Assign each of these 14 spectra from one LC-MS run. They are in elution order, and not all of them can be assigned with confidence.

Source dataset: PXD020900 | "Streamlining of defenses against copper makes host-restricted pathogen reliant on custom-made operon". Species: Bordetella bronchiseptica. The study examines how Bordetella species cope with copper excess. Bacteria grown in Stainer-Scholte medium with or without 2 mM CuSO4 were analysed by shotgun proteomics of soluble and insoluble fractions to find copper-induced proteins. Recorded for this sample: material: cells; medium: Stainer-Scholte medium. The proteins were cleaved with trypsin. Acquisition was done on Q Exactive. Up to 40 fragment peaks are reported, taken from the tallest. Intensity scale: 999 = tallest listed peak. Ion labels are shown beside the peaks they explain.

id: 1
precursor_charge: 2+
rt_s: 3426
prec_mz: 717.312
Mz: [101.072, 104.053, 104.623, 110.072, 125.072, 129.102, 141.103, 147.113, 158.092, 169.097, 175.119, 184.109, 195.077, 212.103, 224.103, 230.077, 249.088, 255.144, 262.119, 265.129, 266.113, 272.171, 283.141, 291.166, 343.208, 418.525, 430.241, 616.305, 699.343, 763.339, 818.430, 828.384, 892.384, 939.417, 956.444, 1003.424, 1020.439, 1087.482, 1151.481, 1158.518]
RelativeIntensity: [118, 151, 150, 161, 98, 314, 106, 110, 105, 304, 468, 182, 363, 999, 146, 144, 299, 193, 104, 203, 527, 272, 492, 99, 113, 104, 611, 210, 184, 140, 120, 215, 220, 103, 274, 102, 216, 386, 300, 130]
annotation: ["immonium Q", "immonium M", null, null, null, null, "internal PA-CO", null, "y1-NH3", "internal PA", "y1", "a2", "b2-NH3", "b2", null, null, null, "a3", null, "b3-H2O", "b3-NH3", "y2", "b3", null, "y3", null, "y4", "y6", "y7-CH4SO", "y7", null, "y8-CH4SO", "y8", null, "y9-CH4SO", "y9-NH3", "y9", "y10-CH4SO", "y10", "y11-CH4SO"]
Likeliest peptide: NPAMQEM(ox)ADSAPR 99%
Formula: C56H92N18O22S2 | Matched intensity: 80% | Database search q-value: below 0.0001 | Source protein: Histidine--tRNA ligase (hisS, Q7WHN1)

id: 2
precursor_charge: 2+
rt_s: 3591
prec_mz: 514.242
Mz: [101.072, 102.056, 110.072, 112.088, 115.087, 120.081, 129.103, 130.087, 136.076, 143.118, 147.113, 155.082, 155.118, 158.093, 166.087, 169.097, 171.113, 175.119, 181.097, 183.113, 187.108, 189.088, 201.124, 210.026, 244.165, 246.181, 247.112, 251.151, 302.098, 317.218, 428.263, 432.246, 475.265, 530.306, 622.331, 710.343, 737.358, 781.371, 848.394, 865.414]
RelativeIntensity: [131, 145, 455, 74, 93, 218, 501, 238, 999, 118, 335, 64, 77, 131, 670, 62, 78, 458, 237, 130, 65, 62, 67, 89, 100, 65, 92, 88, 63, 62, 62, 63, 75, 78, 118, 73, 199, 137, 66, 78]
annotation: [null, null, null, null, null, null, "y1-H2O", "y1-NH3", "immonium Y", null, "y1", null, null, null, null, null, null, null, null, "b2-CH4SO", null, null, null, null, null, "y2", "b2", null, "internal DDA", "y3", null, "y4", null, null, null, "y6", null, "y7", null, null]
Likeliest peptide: VM(ox)AYDDAVK 99%
Formula: C44H70N10O16S | Matched intensity: 40% | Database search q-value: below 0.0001 | Source protein: Alanine--tRNA ligase (alaS, Q7WHL6)
Probably co-isolated: YQDFAQTR (2+), giving y1 175.119, y4 475.265, y5 622.331, y6 737.358, y7 865.414

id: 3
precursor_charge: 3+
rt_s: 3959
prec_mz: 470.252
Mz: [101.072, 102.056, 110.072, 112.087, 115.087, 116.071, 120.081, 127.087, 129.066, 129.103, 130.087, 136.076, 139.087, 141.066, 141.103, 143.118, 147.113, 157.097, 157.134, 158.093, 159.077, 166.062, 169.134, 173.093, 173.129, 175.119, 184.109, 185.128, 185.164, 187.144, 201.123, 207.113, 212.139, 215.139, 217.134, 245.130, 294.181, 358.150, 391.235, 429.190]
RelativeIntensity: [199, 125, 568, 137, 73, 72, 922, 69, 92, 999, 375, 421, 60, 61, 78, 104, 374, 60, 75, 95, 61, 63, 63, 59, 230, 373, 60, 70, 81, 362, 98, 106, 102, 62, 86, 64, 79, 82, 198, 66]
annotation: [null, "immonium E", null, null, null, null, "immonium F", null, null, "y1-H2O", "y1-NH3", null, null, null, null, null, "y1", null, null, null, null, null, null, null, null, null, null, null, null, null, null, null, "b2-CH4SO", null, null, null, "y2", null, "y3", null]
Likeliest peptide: M(ox)KTVGDKLEPFK 90%
Formula: C63H105N15O19S | Matched intensity: 43% | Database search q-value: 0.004 | Source protein: Alkyl hydroperoxide reductase C (L490_3592, A0ABR4RPL5)

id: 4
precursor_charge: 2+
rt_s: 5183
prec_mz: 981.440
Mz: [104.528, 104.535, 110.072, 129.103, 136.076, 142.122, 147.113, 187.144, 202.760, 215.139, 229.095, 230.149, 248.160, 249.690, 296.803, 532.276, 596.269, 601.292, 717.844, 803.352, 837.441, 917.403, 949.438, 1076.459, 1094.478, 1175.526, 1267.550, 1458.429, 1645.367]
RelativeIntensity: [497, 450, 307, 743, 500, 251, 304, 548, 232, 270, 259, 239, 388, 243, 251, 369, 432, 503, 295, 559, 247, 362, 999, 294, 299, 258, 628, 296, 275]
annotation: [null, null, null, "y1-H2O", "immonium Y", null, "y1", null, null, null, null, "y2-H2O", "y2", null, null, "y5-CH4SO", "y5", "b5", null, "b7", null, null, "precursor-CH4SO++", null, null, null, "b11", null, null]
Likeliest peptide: SRIEDSDYATEVSNM(ox)TK 90%
Formula: C79H128N22O34S | Matched intensity: 50% | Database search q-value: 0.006 | Source protein: Flagellin (flaA, Q06064)

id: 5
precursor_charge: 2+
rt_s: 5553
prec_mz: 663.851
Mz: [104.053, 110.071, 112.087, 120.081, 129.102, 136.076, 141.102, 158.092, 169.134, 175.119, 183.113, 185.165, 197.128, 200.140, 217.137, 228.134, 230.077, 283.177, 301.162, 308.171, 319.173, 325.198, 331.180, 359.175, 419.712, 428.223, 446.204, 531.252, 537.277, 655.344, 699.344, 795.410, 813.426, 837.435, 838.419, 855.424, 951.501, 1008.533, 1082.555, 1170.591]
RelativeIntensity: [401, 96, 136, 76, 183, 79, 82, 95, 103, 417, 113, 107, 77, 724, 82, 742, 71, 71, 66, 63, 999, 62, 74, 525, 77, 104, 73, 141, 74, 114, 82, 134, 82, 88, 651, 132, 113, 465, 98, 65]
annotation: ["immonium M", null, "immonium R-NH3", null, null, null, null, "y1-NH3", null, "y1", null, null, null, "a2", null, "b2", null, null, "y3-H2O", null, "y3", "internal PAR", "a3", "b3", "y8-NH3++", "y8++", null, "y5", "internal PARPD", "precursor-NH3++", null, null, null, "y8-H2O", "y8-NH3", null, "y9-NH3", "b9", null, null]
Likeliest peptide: NLMIPARPDGSR 99%
Formula: C55H95N19O17S | Matched intensity: 76% | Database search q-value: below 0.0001 | Source protein: Aconitate hydratase (acnA_2, A0ABR4RDX1)

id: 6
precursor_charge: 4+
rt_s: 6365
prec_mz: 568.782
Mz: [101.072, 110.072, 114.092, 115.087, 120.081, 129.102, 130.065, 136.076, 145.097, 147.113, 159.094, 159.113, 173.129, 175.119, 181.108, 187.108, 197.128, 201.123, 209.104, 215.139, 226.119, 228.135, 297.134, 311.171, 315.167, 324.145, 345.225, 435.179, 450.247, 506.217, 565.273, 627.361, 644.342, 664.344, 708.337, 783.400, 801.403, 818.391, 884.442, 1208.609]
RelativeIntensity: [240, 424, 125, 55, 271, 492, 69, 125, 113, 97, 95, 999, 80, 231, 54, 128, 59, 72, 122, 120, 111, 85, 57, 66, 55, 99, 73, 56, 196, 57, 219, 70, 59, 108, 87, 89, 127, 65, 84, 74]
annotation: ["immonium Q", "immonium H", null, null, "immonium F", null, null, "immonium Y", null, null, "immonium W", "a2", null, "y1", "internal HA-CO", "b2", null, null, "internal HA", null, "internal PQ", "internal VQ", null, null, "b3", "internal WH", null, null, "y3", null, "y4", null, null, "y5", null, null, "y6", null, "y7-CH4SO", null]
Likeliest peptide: SVQWHAYKPQVM(ox)HVDFQR 90%
Formula: C103H150N30O27S | Matched intensity: 65% | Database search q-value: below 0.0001 | Source protein: Large ribosomal subunit protein bL25 (rplY, Q7WNY3)

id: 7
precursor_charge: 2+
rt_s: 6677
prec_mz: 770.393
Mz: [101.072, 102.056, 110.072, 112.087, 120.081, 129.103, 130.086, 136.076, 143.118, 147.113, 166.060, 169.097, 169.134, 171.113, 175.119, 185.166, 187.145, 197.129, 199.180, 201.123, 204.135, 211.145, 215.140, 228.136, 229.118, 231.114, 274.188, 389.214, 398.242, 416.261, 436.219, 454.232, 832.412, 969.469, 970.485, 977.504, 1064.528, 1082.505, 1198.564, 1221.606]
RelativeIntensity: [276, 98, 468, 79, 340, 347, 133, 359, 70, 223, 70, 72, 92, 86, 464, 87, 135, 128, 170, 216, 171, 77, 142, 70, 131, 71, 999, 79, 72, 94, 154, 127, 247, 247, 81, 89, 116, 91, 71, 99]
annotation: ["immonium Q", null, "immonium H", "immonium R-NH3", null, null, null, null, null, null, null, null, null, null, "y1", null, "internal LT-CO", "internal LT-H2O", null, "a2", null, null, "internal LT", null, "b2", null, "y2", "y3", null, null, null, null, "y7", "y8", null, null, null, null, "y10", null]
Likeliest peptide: LDLTQHSQLDDVR 99%
Formula: C64H106N20O24 | Matched intensity: 52% | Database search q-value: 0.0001 | Source protein: 5'-nucleotidase SurE (surE, Q7WI36)

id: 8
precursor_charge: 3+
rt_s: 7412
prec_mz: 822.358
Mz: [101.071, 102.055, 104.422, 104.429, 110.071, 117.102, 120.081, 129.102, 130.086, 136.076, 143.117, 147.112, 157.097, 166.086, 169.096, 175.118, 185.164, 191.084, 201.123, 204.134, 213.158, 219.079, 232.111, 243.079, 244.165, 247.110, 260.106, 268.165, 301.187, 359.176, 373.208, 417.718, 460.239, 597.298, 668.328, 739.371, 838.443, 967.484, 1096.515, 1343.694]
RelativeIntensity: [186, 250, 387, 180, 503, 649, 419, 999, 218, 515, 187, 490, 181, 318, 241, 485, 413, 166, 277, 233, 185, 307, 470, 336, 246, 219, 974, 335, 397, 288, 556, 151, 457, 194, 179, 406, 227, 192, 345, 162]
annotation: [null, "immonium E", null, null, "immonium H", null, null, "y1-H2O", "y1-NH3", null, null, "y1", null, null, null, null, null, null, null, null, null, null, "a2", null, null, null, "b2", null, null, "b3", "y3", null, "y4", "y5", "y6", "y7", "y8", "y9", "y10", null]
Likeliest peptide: VC(cam)VM(ox)ASSEGGM(ox)DIEEVAAHSPEK 99%
Formula: C99H161N27O40S3 | Matched intensity: 48% | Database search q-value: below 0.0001 | Source protein: Succinate--CoA ligase [ADP-forming] subunit beta (sucC, Q7WKM5)

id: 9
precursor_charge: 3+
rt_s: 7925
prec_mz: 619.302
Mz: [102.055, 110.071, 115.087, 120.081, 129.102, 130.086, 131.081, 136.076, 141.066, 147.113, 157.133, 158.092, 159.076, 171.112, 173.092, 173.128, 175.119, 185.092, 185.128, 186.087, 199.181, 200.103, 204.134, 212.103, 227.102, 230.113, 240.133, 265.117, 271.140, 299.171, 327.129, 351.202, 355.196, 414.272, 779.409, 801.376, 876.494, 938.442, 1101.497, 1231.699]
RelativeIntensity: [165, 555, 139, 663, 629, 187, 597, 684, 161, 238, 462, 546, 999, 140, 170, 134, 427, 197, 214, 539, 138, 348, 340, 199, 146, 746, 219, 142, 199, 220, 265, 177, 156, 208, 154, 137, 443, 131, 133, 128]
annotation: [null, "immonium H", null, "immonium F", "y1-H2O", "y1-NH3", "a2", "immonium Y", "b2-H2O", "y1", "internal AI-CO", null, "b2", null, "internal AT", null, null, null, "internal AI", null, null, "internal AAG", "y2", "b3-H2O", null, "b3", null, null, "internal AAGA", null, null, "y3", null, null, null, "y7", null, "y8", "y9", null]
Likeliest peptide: SAAIAAGAAAYHYDATFGK 90%
Formula: C84H122N22O26 | Matched intensity: 64% | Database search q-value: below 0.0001 | Source protein: Probable cytosol aminopeptidase (pepA, Q7WD42)

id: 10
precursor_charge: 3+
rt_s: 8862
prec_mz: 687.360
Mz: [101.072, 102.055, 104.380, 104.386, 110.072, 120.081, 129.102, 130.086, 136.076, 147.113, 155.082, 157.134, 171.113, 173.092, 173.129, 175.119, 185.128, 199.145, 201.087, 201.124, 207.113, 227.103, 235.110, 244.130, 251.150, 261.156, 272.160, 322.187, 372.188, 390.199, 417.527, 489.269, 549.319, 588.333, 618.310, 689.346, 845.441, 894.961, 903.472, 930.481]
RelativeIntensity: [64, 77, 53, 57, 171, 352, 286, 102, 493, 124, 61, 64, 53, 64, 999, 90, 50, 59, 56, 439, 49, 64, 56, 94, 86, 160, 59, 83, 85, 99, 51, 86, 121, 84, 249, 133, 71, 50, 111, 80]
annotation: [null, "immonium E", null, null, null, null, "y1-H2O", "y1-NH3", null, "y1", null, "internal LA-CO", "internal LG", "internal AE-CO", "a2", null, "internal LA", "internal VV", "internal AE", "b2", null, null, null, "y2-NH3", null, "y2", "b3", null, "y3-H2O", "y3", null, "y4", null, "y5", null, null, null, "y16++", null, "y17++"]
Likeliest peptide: SLAESMRPTLGETVVVENK 90%
Formula: C87H150N24O31S | Matched intensity: 57% | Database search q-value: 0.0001 | Source protein: Tripartite tricarboxylate transporter family receptor (L490_3794, A0ABR4RB56)

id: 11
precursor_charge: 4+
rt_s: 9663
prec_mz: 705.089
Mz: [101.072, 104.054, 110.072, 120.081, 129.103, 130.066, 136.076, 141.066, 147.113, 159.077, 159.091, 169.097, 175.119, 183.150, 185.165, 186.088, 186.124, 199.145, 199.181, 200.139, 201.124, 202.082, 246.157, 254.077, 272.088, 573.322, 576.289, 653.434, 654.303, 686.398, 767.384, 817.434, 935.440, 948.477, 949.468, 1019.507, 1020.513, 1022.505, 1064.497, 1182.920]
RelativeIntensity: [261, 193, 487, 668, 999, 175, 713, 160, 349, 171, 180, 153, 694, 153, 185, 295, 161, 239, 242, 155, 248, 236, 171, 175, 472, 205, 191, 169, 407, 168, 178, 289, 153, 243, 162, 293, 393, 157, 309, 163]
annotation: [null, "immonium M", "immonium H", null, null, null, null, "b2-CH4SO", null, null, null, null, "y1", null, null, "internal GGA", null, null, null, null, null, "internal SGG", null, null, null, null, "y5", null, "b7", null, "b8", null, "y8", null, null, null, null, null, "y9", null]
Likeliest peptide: M(ox)GHAGALISGGADTADAKLEVMEAC(cam)GIR 60%

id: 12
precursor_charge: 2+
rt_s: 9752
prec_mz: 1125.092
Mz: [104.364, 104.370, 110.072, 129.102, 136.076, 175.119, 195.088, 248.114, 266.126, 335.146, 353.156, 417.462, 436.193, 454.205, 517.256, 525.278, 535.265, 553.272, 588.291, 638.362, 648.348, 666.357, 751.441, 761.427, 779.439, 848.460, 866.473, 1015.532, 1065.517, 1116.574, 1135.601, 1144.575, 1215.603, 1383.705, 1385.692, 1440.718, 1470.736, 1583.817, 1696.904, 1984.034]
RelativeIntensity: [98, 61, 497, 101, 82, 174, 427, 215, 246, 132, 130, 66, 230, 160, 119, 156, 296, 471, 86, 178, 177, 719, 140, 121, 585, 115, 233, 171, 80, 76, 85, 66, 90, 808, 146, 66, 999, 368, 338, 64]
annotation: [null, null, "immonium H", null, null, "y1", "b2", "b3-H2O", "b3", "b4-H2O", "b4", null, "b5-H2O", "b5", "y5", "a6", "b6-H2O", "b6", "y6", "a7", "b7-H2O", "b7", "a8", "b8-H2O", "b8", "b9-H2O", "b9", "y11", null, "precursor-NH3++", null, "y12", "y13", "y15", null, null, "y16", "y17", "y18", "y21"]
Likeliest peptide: HGASTVLISPAAEGTGVIAGGPMR 99%
Formula: C96H161N29O31S | Matched intensity: 92% | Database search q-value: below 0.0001 | Source protein: Small ribosomal subunit protein uS5 (rpsE, Q7WRA6)

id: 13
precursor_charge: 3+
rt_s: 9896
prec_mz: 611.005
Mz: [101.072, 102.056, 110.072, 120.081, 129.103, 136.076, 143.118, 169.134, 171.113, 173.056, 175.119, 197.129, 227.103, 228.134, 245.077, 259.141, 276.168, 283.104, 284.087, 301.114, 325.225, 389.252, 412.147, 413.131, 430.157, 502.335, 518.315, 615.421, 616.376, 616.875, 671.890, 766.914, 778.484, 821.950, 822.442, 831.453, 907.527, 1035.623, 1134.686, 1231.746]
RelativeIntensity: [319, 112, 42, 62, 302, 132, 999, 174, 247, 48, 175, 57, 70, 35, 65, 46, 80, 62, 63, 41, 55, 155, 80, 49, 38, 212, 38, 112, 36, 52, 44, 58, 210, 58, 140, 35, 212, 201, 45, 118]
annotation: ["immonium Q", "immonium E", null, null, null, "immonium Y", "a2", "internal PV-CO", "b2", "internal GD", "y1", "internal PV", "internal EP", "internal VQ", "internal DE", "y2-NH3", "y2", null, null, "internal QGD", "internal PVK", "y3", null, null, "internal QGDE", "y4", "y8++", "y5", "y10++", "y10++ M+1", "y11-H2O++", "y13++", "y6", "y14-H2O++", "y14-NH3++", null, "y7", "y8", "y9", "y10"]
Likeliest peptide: AVQGDEPVKEYLLLTR 99%
Formula: C82H135N21O26 | Matched intensity: 86% | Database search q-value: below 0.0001 | Source protein: Septum site-determining protein MinD (minD, A0ABR4RAY7)

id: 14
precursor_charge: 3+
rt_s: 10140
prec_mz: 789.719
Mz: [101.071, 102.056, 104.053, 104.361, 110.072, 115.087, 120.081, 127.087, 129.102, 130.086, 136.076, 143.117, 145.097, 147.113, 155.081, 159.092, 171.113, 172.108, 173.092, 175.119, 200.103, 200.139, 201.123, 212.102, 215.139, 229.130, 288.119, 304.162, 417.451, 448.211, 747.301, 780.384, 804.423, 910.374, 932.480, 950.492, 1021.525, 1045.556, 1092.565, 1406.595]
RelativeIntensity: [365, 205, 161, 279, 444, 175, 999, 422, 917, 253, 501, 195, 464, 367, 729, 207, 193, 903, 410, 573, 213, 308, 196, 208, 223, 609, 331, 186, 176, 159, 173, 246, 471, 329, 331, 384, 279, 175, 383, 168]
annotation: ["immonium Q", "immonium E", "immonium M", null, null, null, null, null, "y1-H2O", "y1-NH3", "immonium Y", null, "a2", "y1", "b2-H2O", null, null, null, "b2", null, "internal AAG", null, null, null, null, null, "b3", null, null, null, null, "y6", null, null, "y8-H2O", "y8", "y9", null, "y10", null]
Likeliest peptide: TADM(ox)QAVEKDGIAAGLDNQYLK 90%
Formula: C100H163N27O37S | Matched intensity: 46% | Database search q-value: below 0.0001 | Source protein: Azurin (BB3856, P0A321)